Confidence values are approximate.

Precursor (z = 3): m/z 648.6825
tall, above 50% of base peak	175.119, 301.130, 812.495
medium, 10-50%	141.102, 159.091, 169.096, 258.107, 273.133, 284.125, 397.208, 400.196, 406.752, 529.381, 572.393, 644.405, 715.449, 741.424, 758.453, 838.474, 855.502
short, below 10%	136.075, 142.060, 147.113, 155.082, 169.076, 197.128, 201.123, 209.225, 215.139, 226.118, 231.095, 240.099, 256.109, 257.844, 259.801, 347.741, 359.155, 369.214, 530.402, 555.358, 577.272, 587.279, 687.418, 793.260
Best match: NWVFTEQALPADLIK[Carbamyl]R (0.30)
Explained peaks: 175.119 -> y1, 572.393 -> y4, 687.418 -> y5, 758.453 -> y6, 855.502 -> y7, 301.130 -> b2, 400.196 -> b3, 555.358 -> y4-NH3, 741.424 -> y6-NH3, 838.474 -> y7-NH3, 273.133 -> a2, 141.102 -> internal PA-CO, 169.096 -> internal PA, 240.099 -> internal EQ-H2O, 258.107 -> internal EQ, 284.125 -> internal PAD, 359.155 -> internal TEQ, 397.208 -> internal LPAD, 159.091 -> imm(W)

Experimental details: Proteins were cut into peptides with trypsin. Fragmentation technique: HCD.